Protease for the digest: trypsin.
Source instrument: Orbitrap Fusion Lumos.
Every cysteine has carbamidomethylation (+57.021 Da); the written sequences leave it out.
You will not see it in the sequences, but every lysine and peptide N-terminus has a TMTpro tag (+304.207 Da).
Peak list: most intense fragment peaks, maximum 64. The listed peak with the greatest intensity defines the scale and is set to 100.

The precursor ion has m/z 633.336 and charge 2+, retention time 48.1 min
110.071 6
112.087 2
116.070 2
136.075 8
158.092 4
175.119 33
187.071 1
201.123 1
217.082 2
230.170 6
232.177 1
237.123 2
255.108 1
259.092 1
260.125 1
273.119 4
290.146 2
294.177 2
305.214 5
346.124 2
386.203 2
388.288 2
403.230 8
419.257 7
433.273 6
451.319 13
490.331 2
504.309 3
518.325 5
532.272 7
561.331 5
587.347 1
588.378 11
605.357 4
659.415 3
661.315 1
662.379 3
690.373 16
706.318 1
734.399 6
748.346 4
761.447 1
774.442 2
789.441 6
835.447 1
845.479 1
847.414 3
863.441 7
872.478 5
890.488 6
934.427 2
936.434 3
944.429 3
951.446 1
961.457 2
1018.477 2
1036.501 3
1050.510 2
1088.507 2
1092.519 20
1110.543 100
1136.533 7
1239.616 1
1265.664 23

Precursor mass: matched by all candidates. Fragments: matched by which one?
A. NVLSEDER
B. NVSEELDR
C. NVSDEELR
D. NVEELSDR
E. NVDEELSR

The answer is B.

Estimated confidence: confident
Peak assignments: imm(R-NH3) at 112.087, y1-NH3 at 158.092, y1 at 175.119, y2-NH3 at 273.119, y2 at 290.146, cleaved tag at 305.214, SEE internal at 346.124, y3-NH3 at 386.203, y3 at 403.230, b1 at 419.257, a2 at 490.331, b2 at 518.325, y4 at 532.272, b3-H2O at 587.347, b3 at 605.357, y5 at 661.315, b4 at 734.399, y6 at 748.346, a5 at 835.447, y7 at 847.414, b5 at 863.441, precursor at 1265.664
Apparently also in the isolation window: QAGEVTYADAHK (3+, m/z 633.35): y1 at 451.319, b2 at 504.309, b3 at 561.331, y2 at 588.378, y3 at 659.415, b4 at 690.373, y4 at 774.442, b5 at 789.441, y5 at 845.479, b6 at 890.488, b9 at 1239.616